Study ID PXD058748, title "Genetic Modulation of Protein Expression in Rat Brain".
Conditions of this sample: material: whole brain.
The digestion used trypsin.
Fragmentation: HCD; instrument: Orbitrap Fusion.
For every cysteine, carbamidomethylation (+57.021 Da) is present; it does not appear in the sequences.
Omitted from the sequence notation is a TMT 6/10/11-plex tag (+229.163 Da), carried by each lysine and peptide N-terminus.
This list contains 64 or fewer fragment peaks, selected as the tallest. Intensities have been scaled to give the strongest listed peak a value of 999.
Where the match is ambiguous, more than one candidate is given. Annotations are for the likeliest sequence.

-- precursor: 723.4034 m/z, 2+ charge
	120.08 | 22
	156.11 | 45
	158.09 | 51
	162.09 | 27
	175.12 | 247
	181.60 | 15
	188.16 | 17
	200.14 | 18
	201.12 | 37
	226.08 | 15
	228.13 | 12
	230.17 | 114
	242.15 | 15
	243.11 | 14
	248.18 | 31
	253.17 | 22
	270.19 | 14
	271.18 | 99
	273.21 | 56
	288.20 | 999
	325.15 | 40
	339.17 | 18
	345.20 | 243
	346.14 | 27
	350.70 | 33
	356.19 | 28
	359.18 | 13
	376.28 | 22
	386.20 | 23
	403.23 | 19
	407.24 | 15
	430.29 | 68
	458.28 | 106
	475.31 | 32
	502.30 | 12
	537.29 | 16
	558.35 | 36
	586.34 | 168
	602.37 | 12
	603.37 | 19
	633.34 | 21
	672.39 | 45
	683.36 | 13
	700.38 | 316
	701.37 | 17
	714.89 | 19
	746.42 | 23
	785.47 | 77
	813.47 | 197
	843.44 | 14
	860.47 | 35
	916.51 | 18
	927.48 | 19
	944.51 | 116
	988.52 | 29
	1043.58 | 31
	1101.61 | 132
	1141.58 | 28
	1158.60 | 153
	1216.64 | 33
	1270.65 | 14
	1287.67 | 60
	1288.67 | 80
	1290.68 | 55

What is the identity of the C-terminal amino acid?
Arginine, written R.

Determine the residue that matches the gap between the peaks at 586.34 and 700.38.
They sit 114.04 apart, and that matches asparagine (N) (residue mass 114.04).

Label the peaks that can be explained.
- 158.09: y1-NH3
- 175.12: y1
- 200.14: int. NL-CO
- 228.13: int. NL
- 230.17: tag ion
- 242.15: int. LQ
- 243.11: int. QN
- 270.19: y2-H2O
- 271.18: y2-NH3
- 288.20: y2
- 345.20: b1
- 346.14: int. MVD
- 356.19: int. LQN
- 359.18: int. NLM
- 386.20: y3-NH3
- 403.23: y3
- 430.29: a2
- 458.28: b2
- 502.30: y4
- 558.35: a3
- 586.34: b3
- 633.34: y5
- 672.39: a4
- 683.36: b4-NH3
- 700.38: b4
- 714.89: prec-NH3++
- 746.42: y6
- 785.47: a5
- 813.47: b5
- 843.44: y7-NH3
- 860.47: y7
- 916.51: a6
- 927.48: b6-NH3
- 944.51: b6
- 988.52: y8
- 1043.58: b7
- 1101.61: y9
- 1141.58: b8-NH3
- 1158.60: b8

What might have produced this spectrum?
{"DLQNLMVDLR": "very high, 99%"}

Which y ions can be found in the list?
y1, y2, y3, y4, y5, y6, y7, y8 and y9.

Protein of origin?
Mitochondrial potassium channel (Ccdc51, Q5PPN7), residues 261 to 270.

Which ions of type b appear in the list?
b1, b2, b3, b4, b5, b6, b7 and b8.